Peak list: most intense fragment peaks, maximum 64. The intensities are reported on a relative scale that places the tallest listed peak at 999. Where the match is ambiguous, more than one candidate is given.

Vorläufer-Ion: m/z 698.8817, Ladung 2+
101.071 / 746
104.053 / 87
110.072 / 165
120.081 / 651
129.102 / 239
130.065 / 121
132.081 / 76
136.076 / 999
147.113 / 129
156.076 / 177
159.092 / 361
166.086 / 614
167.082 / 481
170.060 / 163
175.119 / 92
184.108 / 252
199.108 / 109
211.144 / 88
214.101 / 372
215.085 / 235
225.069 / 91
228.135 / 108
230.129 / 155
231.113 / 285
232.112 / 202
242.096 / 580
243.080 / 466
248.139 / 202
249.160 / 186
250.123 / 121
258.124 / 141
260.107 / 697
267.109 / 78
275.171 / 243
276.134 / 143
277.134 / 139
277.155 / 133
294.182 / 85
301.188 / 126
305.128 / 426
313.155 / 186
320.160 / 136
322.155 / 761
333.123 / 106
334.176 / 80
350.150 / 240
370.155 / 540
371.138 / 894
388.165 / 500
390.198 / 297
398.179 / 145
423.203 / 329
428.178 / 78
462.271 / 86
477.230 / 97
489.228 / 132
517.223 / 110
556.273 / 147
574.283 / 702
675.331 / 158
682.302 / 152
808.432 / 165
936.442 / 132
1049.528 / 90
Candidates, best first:
1) GVYLGVPTLVNQH (long shot, 35%)
2) anything else (likely, 65%)
Observed mass: 1395.749 Da
Peaks accounted for: Imm-Q at 101.071 | Imm-H at 110.072 | a2 at 129.102 | Imm-Y at 136.076 | y1 at 156.076 | y2-NH3 at 267.109 | b3 at 320.160 | y3 at 398.179 | y7 at 808.432

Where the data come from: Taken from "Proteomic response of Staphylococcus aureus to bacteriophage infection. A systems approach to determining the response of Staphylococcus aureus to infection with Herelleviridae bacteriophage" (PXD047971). The sample was obtained from Staphylococcus aureus. Sample details: strain: SA191REV (sequence type 239); material: cells; medium: LB. The sample was digested using trypsin. Acquisition instrument: Q Exactive HF.